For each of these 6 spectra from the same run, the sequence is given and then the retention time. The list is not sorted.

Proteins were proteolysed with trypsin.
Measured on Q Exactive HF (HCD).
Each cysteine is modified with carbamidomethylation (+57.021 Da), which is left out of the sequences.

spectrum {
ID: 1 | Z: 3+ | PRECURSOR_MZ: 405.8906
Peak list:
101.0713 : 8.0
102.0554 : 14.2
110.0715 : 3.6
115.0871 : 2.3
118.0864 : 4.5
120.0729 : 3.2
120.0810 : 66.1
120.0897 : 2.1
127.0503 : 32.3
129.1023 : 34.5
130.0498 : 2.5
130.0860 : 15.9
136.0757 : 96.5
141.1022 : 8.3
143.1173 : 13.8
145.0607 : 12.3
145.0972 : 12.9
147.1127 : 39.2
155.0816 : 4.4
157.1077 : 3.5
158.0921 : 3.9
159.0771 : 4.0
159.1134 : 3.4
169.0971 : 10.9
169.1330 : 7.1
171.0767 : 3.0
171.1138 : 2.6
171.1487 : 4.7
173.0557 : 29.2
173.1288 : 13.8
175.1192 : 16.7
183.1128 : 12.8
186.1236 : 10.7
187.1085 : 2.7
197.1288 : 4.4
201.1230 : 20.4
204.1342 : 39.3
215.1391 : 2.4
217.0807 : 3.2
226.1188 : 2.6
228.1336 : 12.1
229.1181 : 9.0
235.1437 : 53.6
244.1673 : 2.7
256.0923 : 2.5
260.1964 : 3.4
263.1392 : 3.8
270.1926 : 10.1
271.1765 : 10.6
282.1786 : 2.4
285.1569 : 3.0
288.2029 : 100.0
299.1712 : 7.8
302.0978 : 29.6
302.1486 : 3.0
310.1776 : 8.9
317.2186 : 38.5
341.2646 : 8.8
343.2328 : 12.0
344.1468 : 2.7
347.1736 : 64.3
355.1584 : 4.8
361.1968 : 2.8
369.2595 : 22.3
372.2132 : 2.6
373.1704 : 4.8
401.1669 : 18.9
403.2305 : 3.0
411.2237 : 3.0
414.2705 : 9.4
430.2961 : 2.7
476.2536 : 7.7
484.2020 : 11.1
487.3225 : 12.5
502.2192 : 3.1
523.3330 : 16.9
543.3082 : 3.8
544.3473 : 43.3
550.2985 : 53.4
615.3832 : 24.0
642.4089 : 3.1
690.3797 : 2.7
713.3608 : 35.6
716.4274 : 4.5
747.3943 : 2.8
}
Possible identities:
* GDEVVTAGGILGK, probability 0.99
Peaks accounted for: 102.0554 = E immonium | 129.1023 = y1-H2O+ | 130.0860 = y1-NH3+ | 145.0607 = a2+ | 147.1127 = y1+ | 159.1134 = y3++ | 173.0557 = b2+ | 186.1236 = y2-H2O+ | 187.1085 = y2-NH3+ | 204.1342 = y2+ | 228.1336 = GGI internal | 244.1673 = y5++ | 299.1712 = AGGI internal | 302.0978 = b3+ | 317.2186 = y3+ | 344.1468 = DEV internal | 373.1704 = a4+ | 401.1669 = b4+ | 487.3225 = y5+ | 544.3473 = y6+ | 615.3832 = y7+ | 716.4274 = y8+
Recorded at 80.4 min

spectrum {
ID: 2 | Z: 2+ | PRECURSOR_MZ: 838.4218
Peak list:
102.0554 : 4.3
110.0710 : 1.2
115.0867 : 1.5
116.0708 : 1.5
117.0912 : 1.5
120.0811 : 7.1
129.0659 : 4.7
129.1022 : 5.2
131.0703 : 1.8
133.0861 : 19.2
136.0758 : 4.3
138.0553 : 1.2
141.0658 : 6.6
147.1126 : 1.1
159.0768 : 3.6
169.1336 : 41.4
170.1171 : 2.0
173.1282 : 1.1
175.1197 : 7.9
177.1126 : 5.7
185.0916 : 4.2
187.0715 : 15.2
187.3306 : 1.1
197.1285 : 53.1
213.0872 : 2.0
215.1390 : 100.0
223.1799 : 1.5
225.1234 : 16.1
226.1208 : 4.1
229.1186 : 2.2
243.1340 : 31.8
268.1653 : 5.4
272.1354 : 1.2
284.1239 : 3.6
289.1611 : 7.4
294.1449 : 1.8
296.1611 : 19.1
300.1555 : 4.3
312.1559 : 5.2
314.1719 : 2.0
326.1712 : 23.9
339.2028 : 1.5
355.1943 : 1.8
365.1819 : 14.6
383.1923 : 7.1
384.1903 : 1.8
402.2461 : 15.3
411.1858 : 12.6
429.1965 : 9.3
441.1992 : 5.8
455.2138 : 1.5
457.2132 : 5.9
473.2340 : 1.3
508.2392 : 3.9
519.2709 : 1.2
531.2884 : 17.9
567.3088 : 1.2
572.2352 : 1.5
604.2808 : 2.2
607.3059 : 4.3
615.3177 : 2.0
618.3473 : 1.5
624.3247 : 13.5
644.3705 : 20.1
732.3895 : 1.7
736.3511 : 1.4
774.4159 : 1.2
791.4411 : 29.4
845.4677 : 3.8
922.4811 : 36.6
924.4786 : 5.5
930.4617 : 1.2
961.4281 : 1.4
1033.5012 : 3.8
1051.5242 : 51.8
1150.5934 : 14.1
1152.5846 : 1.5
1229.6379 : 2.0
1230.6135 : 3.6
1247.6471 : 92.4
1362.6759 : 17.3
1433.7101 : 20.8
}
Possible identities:
* EIADPVEMFLELNR, probability 0.99
Peaks accounted for: 102.0554 = a1+ | 120.0811 = F immonium | 159.0768 = AD-CO internal | 169.1336 = PV-CO internal | 175.1197 = y1+ | 185.0916 = DP-CO internal | 187.0715 = AD internal | 197.1285 = PV internal | 213.0872 = DP internal | 215.1390 = a2+ | 225.1234 = b2-H2O+ | 229.1186 = VE internal | 243.1340 = b2+ | 272.1354 = y2-NH3+ | 284.1239 = ADP internal | 289.1611 = y2+ | 296.1611 = b3-H2O+ | 300.1555 = IAD internal | 312.1559 = DPV internal | 314.1719 = b3+ | 326.1712 = PVE internal | 383.1923 = ADPV internal | 402.2461 = y3+ | 411.1858 = b4-H2O+ | 429.1965 = b4+ | 441.1992 = DPVE internal | 457.2132 = PVEM internal | 508.2392 = b5-H2O+ | 531.2884 = y4+ | 604.2808 = PVEMF internal | 607.3059 = b6-H2O+ | 615.3177 = y10-H2O++ | 624.3247 = y10++ | 644.3705 = y5+ | 736.3511 = b7-H2O+ | 774.4159 = y6-NH3+ | 791.4411 = y6+ | 922.4811 = y7+ | 1051.5242 = y8+ | 1150.5934 = y9+ | 1229.6379 = y10-H2O+ | 1230.6135 = y10-NH3+ | 1247.6471 = y10+ | 1362.6759 = y11+ | 1433.7101 = y12+
Recorded at 139.2 min

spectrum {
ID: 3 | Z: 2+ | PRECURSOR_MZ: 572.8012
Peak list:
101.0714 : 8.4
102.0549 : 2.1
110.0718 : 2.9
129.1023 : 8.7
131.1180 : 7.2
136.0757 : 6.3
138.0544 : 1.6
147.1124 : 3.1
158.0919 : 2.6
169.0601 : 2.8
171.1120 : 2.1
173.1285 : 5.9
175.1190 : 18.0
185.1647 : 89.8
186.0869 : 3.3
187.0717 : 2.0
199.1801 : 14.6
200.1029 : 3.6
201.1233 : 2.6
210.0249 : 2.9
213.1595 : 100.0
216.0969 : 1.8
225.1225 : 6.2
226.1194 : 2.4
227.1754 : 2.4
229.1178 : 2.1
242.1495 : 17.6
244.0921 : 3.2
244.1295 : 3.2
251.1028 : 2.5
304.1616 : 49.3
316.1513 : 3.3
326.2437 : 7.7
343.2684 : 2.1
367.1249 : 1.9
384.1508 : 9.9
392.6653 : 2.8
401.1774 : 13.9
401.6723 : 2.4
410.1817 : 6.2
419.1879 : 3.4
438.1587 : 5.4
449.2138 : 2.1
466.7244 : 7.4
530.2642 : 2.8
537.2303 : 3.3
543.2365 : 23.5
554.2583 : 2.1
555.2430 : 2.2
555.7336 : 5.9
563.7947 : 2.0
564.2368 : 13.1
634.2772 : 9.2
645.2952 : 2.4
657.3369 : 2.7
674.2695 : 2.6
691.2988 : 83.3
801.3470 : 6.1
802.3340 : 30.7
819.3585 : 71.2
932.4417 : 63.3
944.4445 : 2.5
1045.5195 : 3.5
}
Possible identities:
* VLIQGNTDER, probability 0.99
Peaks accounted for: 101.0714 = Q immonium | 102.0549 = E immonium | 158.0919 = y1-NH3+ | 175.1190 = y1+ | 185.1647 = a2+ | 186.0869 = QG internal | 199.1801 = LI-CO internal | 213.1595 = b2+ | 216.0969 = NT internal | 227.1754 = LI internal | 242.1495 = IQ internal | 304.1616 = y2+ | 326.2437 = b3+ | 401.1774 = y3-H2O+ | 401.6723 = y7-NH3++ | 410.1817 = y7++ | 419.1879 = y3+ | 466.7244 = y8++ | 563.7947 = p-H2O++ | 634.2772 = y5+ | 674.2695 = y6-NH3+ | 691.2988 = y6+ | 801.3470 = y7-H2O+ | 802.3340 = y7-NH3+ | 819.3585 = y7+ | 932.4417 = y8+ | 1045.5195 = y9+
Recorded at 34.8 min

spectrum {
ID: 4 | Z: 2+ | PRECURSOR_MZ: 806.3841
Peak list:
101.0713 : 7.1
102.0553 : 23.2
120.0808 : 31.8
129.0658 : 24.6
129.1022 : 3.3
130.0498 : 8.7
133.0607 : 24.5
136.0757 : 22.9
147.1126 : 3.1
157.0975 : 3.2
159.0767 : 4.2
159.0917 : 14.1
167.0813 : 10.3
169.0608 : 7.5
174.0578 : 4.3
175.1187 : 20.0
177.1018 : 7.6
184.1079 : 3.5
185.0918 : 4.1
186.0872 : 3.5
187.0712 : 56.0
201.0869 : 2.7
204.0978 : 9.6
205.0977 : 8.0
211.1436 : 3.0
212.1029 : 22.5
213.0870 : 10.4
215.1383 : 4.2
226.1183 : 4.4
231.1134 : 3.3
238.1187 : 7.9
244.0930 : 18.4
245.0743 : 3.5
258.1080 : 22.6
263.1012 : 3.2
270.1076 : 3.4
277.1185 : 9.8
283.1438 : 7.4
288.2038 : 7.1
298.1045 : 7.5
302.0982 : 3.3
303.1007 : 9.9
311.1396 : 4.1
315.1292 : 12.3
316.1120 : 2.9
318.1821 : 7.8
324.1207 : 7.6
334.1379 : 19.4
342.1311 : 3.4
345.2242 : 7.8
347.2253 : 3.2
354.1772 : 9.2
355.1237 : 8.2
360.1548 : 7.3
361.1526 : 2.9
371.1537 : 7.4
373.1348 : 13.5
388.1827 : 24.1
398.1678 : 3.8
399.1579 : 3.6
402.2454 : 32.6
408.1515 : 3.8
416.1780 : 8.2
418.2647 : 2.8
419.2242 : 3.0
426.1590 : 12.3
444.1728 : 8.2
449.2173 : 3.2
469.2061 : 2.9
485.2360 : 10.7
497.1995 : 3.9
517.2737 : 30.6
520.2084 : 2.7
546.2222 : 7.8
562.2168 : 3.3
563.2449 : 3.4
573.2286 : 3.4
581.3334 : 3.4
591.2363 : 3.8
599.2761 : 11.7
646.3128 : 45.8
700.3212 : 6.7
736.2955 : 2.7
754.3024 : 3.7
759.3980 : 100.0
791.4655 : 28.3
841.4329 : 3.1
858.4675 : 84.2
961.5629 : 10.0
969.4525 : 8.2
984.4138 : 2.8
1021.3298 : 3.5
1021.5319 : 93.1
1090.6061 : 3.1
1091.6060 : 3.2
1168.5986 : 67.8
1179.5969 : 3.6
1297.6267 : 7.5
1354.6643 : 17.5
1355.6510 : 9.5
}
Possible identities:
* AGEGEFYVLEDNLR, probability 0.99
Peaks accounted for: 101.0713 = a2+ | 102.0553 = E immonium | 120.0808 = F immonium | 129.0658 = b2+ | 136.0757 = Y immonium | 159.0767 = GE-CO internal | 169.0608 = GE-H2O internal | 175.1187 = y1+ | 187.0712 = GE internal | 244.0930 = GEG internal | 245.0743 = ED internal | 258.1080 = b3+ | 277.1185 = EF internal | 283.1438 = FY-CO internal | 288.2038 = y2+ | 298.1045 = EGE-H2O internal | 311.1396 = FY internal | 315.1292 = b4+ | 316.1120 = EGE internal | 334.1379 = GEF internal | 373.1348 = GEGE internal | 402.2454 = y3+ | 416.1780 = a5+ | 426.1590 = b5-H2O+ | 444.1728 = b5+ | 497.1995 = GEFY internal | 517.2737 = y4+ | 563.2449 = a6+ | 573.2286 = b6-H2O+ | 591.2363 = b6+ | 646.3128 = y5+ | 736.2955 = b7-H2O+ | 754.3024 = b7+ | 759.3980 = y6+ | 841.4329 = y7-NH3+ | 858.4675 = y7+ | 1021.5319 = y8+ | 1168.5986 = y9+ | 1354.6643 = y11+
Recorded at 113.9 min

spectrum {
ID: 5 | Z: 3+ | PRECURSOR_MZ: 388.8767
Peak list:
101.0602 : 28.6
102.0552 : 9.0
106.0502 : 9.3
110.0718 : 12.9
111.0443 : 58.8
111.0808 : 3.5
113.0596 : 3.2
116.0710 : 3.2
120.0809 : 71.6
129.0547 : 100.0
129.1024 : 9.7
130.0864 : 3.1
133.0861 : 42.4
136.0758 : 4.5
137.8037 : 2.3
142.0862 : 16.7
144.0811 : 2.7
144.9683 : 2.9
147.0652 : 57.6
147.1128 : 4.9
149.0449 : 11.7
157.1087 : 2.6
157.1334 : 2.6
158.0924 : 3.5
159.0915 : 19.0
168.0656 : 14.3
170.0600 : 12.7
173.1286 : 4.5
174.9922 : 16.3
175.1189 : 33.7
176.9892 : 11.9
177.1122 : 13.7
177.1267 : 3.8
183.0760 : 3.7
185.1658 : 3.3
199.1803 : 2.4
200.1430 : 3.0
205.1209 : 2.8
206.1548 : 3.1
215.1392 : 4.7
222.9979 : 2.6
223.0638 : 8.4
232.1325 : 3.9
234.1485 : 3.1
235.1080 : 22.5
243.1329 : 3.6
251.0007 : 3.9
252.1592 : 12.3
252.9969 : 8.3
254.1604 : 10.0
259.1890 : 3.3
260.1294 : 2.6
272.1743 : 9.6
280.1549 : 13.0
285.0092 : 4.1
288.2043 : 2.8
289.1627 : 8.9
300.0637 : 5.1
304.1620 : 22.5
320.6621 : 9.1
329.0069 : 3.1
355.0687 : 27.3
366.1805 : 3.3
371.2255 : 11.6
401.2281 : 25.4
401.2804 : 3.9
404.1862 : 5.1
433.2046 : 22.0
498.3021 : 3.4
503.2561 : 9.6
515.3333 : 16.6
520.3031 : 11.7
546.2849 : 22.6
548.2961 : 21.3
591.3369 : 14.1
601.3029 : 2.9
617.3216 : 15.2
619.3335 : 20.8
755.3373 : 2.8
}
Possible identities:
* RPFFALEER, probability 0.99
Peaks accounted for: 102.0552 = E immonium | 120.0809 = F immonium | 157.1087 = y1-H2O+ | 158.0924 = y1-NH3+ | 175.1189 = y1+ | 254.1604 = b2+ | 304.1620 = y2+ | 366.1805 = FFA internal | 401.2281 = b3+ | 433.2046 = y3+ | 520.3031 = a4+ | 546.2849 = y4+ | 548.2961 = b4+ | 591.3369 = a5+ | 617.3216 = y5+ | 619.3335 = b5+
Recorded at 87.5 min

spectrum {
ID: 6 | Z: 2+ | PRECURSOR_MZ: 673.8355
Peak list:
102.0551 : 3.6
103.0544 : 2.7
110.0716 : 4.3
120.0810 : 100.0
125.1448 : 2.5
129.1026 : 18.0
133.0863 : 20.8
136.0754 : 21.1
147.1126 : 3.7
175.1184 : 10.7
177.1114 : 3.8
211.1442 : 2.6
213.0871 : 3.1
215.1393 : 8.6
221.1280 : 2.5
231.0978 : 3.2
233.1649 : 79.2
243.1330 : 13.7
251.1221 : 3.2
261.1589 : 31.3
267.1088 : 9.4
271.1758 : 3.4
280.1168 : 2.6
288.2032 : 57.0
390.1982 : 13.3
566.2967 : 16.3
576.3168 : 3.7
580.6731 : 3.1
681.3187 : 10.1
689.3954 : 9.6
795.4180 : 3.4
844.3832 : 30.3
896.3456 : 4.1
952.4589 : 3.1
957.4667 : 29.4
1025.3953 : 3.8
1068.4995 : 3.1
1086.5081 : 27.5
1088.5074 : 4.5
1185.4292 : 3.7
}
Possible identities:
* FLELYDYDIR, probability 0.99
Peaks accounted for: 102.0551 = E immonium | 120.0810 = F immonium | 136.0754 = Y immonium | 175.1184 = y1+ | 215.1393 = LE-CO internal | 233.1649 = a2+ | 243.1330 = LE internal | 261.1589 = b2+ | 271.1758 = y2-NH3+ | 288.2032 = y2+ | 390.1982 = b3+ | 566.2967 = y4+ | 681.3187 = y5+ | 844.3832 = y6+ | 957.4667 = y7+ | 1068.4995 = y8-H2O+ | 1086.5081 = y8+
Recorded at 120.7 min